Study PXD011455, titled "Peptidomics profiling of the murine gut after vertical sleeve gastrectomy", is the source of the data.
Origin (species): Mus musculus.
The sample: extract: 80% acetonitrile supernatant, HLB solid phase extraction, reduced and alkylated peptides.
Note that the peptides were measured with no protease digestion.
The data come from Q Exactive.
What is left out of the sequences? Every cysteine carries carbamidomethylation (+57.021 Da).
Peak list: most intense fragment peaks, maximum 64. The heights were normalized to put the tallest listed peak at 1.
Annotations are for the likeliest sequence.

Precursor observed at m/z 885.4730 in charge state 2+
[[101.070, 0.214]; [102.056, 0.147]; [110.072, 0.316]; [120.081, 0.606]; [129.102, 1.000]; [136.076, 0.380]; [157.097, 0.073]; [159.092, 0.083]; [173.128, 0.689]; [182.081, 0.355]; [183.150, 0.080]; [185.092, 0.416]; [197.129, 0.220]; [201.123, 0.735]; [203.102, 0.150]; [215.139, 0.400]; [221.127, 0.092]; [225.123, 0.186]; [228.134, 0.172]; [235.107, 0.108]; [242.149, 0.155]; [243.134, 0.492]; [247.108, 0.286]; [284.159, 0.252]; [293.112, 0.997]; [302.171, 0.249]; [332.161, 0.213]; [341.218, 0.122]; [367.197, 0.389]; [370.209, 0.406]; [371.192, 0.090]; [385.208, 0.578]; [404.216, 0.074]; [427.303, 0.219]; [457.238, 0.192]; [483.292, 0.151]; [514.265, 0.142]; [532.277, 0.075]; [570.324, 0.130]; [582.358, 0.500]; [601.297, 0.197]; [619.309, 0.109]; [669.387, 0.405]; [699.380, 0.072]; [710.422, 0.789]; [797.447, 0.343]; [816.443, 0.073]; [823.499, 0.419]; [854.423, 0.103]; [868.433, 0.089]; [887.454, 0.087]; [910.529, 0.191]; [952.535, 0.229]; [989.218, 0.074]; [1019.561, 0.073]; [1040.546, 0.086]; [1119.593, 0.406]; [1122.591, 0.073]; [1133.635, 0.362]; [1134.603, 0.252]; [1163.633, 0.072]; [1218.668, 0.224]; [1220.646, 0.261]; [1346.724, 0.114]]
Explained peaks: {"182.08": "y1", "1133.64": "y10", "1220.65": "y11", "201.12": "b2", "302.17": "b3", "1119.59": "b11", "1218.67": "b12", "1346.72": "b13", "293.11": "y2-H2O", "284.16": "b3-H2O", "385.21": "b4-H2O", "532.28": "b5-H2O", "619.31": "b6-H2O", "173.13": "a2", "332.16": "internal FSP", "341.22": "internal LVQ", "370.21": "internal PSGK", "371.19": "internal QIE", "483.29": "internal PSGKL", "582.36": "internal PSGKLV", "101.07": "Q immonium", "102.06": "E immonium", "120.08": "F immonium", "136.08": "Y immonium"}
Peptide: SLTTFSPSGKLVQIEY 99%
Precursor mass error: +3.8 ppm | Intensity explained: 48% | Bonds covered: 8 of 15 | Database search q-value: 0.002 | Taxon: Mus musculus | Observed mass: 1768.931 Da | Stretches of unproven order: S1-L2, T4-F5, P7-L11, I14-E15